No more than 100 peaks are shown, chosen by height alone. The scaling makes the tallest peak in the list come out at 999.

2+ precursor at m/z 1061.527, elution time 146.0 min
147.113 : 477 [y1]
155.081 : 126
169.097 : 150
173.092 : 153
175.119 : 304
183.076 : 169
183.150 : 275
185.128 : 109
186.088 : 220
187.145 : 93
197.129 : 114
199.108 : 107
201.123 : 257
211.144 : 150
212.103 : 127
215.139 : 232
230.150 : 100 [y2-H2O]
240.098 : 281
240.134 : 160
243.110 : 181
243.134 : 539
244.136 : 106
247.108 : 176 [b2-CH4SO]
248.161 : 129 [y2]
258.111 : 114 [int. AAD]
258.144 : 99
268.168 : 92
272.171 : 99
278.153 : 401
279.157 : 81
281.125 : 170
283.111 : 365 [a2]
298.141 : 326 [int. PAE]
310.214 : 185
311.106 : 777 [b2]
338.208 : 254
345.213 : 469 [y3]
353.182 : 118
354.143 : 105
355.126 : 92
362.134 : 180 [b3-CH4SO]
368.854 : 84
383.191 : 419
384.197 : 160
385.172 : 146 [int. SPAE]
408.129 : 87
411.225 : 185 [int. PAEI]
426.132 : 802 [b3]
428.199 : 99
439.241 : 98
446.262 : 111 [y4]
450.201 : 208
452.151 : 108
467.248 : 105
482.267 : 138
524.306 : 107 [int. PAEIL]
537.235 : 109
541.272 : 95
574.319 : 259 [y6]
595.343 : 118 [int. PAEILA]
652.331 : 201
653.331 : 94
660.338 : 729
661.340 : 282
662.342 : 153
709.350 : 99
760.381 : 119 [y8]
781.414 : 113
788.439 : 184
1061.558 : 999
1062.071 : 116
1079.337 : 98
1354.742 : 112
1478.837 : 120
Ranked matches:
1. M[+15.9949]YDLAASPAEILAADGATPTK (90%)
Chemical formula: C92H148N22O33S | Intensity explained: 32% | Order not shown by the fragments: M1-Y2, L4-A13, A14-D15, G16-A17

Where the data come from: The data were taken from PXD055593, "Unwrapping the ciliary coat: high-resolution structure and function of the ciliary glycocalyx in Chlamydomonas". Sample organism: Chlamydomonas reinhardtii. Peptides were generated by digestion with trypsin. Measured on Q Exactive HF (HCD).